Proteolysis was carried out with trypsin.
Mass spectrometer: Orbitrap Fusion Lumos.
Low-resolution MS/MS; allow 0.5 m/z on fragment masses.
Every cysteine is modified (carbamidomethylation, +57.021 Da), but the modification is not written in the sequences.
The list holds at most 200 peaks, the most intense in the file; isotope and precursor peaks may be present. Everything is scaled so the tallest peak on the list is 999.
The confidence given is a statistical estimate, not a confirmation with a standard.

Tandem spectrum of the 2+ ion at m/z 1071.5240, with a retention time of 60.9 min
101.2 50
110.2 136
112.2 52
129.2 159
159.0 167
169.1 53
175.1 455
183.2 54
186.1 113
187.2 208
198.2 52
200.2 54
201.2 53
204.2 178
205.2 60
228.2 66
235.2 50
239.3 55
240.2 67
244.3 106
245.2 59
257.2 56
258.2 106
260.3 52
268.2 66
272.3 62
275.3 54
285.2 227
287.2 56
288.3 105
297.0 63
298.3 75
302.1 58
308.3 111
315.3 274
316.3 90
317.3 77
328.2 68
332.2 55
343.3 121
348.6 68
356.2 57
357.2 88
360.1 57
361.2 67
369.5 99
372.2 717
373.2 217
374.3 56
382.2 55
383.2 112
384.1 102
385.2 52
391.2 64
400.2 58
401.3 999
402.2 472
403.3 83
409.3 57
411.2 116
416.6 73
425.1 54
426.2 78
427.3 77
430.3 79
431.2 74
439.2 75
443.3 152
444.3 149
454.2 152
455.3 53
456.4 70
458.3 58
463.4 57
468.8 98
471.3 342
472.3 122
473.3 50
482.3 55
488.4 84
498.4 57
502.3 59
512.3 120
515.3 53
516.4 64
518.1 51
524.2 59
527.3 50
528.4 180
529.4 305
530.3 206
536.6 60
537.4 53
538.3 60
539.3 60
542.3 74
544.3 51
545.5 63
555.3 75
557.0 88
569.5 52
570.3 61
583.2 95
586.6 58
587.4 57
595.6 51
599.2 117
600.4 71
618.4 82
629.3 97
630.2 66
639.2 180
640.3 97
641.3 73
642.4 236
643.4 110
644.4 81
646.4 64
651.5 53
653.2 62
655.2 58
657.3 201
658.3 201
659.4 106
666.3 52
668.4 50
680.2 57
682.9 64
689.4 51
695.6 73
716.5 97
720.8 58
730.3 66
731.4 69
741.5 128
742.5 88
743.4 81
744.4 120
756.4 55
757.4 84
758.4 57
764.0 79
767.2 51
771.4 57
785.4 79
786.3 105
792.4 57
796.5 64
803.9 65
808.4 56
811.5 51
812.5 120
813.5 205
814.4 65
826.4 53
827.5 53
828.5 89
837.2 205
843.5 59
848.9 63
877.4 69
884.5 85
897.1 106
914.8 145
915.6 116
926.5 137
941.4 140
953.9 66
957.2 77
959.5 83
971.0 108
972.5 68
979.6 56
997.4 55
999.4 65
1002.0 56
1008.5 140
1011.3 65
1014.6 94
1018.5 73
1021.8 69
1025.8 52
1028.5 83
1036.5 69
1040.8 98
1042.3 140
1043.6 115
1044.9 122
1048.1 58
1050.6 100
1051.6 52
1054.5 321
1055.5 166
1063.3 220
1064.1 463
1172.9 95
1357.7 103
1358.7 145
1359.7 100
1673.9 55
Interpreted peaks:
- y1, 175.1
- y3, 401.3
- y4, 529.4
- y5, 642.4
- y6, 741.5
- y7, 812.5
- y8, 941.4
- y12, 1357.7
- y16++, 914.8
- b2, 187.2
- b3, 315.3
- b4, 372.2
- b5, 471.3
- b6, 657.3
- b7, 785.4
- y3-H2O, 383.2
- y4-NH3, 512.3
- b2-H2O, 169.1
- b5-NH3, 454.2
- a5, 443.3
- a6, 629.3
- a7, 757.4
- b4 isotope, 373.2
- b5-NH3 isotope, 455.3
- b5 isotope, 472.3
- y5 isotope, 643.4
Likeliest peptide: DAQGVWQGEETEAVLKPER, probability 0.99
Modified residues: none
Monoisotopic mass: 2141.0389 Da
Error: -2.5 ppm
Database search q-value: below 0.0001
Residues whose order the peaks leave open: D1-A2, G8-T11, P17-E18